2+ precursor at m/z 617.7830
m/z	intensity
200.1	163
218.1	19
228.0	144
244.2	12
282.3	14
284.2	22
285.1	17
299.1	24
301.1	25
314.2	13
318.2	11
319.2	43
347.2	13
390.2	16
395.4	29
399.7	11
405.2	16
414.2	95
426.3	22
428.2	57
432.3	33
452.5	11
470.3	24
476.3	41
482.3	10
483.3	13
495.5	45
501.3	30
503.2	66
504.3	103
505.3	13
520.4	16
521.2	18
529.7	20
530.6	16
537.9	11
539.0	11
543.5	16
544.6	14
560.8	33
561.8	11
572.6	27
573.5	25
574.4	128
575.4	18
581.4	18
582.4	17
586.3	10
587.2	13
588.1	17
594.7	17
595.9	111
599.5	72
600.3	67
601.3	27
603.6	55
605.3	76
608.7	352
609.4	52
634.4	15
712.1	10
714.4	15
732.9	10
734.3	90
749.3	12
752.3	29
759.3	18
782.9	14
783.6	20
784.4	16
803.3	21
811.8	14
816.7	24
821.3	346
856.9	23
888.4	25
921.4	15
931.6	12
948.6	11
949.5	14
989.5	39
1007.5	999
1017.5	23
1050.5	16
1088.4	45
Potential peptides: {"[+57.0215]-GLWSEEEEAK": 0.85, "another sequence or form": 0.15}
Chemical formula: C53H79N13O21 | Calculated monoisotopic mass: 1233.5513 Da | Precursor mass error: +0.1 ppm | Bond coverage: 9 of 9 | Residues whose order the peaks leave open: none
Ion assignments: y(4)+ = 476.3, y(5)+ = 605.3, y(6)+ = 734.3, y(7)+ = 821.3, y(8)+ = 1007.5, y(8)++ = 504.3, y(9)++ = 560.8, b(2)+ = 228.0, b(3)+ = 414.2, b(4)+ = 501.3, b(7)+ = 888.4, b(8)+ = 1017.5, b(9)+ = 1088.4, y(7)-H2O+ = 803.3, a(2)+ or y(2)-H2O+ = 200.1, parent-H2O++ = 608.7

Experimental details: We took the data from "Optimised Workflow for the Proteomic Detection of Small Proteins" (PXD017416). The sample originates from Bacillus subtilis subsp. subtilis str. 168. Sample conditions: strain: 168 trp+; material: cells; extract: Lys-C digest; method: LTQ Orbitrap Elite, CID. Ions fragmented via CID. Fragment m/z values are accurate only to about 0.5.